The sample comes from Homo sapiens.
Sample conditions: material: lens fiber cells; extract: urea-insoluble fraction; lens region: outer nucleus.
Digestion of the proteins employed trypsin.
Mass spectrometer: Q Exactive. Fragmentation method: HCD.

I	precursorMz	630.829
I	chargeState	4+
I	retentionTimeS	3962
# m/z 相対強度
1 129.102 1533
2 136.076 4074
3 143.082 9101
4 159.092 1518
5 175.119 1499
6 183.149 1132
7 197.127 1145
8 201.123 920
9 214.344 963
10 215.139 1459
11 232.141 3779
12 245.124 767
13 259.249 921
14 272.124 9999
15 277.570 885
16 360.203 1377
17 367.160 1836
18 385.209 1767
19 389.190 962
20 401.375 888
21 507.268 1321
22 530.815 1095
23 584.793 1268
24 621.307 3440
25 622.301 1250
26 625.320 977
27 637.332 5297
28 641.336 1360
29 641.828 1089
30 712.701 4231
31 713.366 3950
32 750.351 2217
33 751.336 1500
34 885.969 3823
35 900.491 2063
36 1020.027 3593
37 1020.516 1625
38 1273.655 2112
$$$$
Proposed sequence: AAELPPGNYRLVVFELEN[+0.9840]FQGR
Match confidence: long shot
Alternative assignments: AAELPPGN[+0.9840]YRLVVFELENFQGR (long shot)
Positional isomers that this scan does not fully resolve.
Ion assignments (first sequence): 272.124: b3, 143.082: b2, 712.701: y18+++, 136.076: immonium Y, 885.969: y14++, 232.141: y2, 1020.027: y17++, 385.209: b4, 751.336: y6, 175.119: y1, 360.203: y3, 507.268: y4, 622.301: y5